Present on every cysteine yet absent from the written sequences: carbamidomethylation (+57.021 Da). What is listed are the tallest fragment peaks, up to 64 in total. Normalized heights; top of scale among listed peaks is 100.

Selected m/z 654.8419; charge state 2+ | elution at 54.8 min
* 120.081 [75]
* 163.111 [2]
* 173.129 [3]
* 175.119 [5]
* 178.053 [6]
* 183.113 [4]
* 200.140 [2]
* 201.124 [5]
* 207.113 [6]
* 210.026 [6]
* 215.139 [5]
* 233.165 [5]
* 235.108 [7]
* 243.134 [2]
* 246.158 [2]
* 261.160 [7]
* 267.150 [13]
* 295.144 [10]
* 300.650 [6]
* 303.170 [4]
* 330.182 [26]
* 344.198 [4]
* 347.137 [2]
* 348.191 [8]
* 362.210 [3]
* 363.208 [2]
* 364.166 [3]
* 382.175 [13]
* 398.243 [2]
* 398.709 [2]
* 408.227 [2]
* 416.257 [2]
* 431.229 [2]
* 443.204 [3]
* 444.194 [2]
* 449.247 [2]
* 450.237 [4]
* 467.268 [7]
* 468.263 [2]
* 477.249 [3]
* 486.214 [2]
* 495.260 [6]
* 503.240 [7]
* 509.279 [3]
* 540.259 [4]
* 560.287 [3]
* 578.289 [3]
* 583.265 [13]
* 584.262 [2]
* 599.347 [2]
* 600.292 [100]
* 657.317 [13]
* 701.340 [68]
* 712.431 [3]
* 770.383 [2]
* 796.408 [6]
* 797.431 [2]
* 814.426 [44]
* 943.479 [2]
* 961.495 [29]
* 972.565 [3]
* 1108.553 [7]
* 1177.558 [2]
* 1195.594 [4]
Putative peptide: LSFFLTPPCAR [confident, 99%]
Monoisotopic mass: 1307.6696 Da
Mass error: -0.3 ppm
Backbone bonds with an ion: 9 of 10
From protein: Signal transducer and activator of transcription 1-alpha/beta (STAT1, P42224)
Species: Homo sapiens
Peptide ends: one end was not made by the enzyme
Fragment annotation: [(120.081, "Imm-F"), (173.129, "a2"), (175.119, "y1"), (183.113, "b2-H2O"), (201.124, "b2"), (207.113, "int. SF-CO"), (215.139, "int. LT"), (233.165, "int. FL-CO"), (235.108, "int. SF"), (246.158, "y2"), (261.160, "int. FL"), (267.150, "int. FF-CO"), (295.144, "int. FF"), (300.650, "y5++"), (330.182, "b3-H2O"), (344.198, "int. FLT-H2O"), (348.191, "b3"), (362.210, "int. FLT"), (364.166, "int. SFF-H2O"), (382.175, "int. SFF"), (398.709, "y7-H2O++"), (408.227, "int. FFL"), (467.268, "a4"), (477.249, "b4-H2O"), (486.214, "y4-NH3"), (495.260, "b4"), (503.240, "y4"), (509.279, "int. FFLT"), (583.265, "y5-NH3"), (600.292, "y5"), (701.340, "y6"), (796.408, "y7-H2O"), (814.426, "y7"), (943.479, "y8-H2O"), (961.495, "y8"), (1108.553, "y9"), (1195.594, "y10")]

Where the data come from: The peptides result from digestion with trypsin. Fragmentation by HCD; spectra measured on Q Exactive.